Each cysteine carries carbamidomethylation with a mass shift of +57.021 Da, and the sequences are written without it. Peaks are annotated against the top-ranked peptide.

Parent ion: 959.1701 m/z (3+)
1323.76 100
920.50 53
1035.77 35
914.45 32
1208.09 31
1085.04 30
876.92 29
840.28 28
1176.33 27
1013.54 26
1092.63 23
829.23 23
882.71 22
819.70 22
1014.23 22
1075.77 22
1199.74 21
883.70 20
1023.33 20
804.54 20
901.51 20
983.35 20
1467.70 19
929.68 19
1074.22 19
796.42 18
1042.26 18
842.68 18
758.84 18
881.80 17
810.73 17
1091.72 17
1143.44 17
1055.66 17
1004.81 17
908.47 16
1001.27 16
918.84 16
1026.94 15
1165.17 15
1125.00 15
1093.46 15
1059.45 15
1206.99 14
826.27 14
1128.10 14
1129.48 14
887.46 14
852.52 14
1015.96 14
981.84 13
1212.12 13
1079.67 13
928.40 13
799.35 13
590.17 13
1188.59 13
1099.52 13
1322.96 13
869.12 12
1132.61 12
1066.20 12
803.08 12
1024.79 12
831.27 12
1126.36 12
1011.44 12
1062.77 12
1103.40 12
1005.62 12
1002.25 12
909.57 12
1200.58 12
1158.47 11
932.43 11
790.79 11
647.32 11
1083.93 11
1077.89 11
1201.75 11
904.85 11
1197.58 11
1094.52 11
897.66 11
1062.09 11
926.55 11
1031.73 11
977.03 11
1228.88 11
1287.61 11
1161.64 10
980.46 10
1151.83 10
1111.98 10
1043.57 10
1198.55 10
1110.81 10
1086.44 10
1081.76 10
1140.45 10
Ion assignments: b16²⁺ 804.54; b27³⁺ 920.50; b20²⁺ 1013.54; b21²⁺ 1042.26; b10 1079.67; y11 1197.58; y11+i 1198.55; b24²⁺ 1208.09; b25²⁺ 1287.61
Best hit: DPLKVVRTGLVDASGVASLM(+15.99)GTTECAIV
Confidence in the match: 0.99
Modifications: oxidation on M20; Calculated monoisotopic mass: 2874.4831 Da; Bonds covered: 8 of 27; Stretches of unproven order: D1-L10, V11-V16, S18-M20, T22-E24, A26-I27

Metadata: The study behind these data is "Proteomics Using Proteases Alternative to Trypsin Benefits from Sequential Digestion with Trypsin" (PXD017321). The sample was sourced from Schizosaccharomyces pombe OY26. Setup: LTQ Orbitrap Elite, CID. Expect fragment mass errors of up to 0.5 m/z.